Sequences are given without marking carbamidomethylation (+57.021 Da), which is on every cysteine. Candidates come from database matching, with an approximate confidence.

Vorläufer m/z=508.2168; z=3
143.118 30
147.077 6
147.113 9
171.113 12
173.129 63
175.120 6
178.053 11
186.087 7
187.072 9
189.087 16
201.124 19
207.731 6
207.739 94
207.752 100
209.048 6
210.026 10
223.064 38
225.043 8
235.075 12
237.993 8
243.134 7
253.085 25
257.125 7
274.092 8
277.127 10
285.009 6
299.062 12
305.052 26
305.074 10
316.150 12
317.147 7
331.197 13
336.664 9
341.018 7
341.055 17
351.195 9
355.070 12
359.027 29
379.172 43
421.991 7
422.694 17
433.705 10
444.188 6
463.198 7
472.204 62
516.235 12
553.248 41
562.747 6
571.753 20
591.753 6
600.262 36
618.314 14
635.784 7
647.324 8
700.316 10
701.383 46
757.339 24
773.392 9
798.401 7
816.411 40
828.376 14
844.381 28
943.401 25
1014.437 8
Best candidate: RHSGDFGADAQGAM(+15.99)S
Reliability: 0.99
Could also be: none close
Modified residues: oxidation on M14
Elemental formula: C60H91N21O24S
Calculated mass: 1521.6267 Da
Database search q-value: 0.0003
What each peak is: y2 (253.085); b5 (553.248); b5²⁺ (277.127); b6 (700.316); b7 (757.339); b7²⁺ (379.172); b8 (828.376); b9 (943.401); b9²⁺ (472.204); b10 (1014.437); b11²⁺ (571.753); b12²⁺ (600.262); b13²⁺ (635.784); y2-CH4SO (189.087); y2-H2O (235.075); y4-CH4SO (317.147); b9-H2O²⁺ (463.198); b11-H2O²⁺ (562.747); b12-NH3²⁺ (591.753); internal-AQG (257.125)

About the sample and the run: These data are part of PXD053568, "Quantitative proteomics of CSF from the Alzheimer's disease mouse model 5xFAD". Taxonomy: Mus musculus. Sample details: material: cerebrospinal fluid. Enzyme: trypsin. For these measurements the instrument was Q Exactive HF and fragmentation was done by HCD.